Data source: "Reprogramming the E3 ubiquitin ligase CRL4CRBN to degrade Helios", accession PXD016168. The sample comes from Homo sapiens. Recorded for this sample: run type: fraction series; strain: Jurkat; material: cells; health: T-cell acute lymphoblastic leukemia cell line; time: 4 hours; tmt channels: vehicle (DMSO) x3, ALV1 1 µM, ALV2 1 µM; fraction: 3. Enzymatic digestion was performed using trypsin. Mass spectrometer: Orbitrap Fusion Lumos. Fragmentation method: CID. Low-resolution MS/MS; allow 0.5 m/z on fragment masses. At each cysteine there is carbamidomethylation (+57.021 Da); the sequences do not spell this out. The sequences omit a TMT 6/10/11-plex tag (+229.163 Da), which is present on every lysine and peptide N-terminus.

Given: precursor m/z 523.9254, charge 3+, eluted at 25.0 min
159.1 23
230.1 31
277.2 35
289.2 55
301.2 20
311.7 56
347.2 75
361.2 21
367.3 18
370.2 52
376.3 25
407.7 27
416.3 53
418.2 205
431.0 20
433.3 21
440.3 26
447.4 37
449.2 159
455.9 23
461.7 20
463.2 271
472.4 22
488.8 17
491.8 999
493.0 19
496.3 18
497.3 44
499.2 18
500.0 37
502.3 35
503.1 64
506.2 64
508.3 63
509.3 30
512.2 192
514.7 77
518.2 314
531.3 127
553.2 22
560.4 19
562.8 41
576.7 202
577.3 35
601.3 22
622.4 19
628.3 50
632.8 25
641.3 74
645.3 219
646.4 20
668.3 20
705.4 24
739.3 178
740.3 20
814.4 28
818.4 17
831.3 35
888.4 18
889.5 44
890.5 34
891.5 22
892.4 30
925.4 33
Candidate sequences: {"HGES[+27.9949]AWNLENR": 0.90}
Formula: C64[13C]4H101N20[15N]O22 | Theoretical neutral mass: 1568.7535 Da | Precursor error: +0.6 ppm | Bonds covered: 8 of 10 | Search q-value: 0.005 | Protein match: Phosphoglycerate mutase 1 (PGAM1, P18669) | Species: Homo sapiens | Stretches of unproven order: G2-E3, N10-R11
Fragment ions: 289.2: y2, 418.2: y3, 531.3: y4, 645.3: y5, 831.3: y6, 416.3: y6^2, 367.3: b1, 553.2: b3, 277.2: b3^2, 668.3: b4, 739.3: b5, 370.2: b5^2, 925.4: b6, 463.2: b6^2, 576.7: b8^2, 641.3: b9^2, 518.2: precursor-18^3, 159.1: immonium W, 646.4: y5 M+1, 740.3: b5 M+1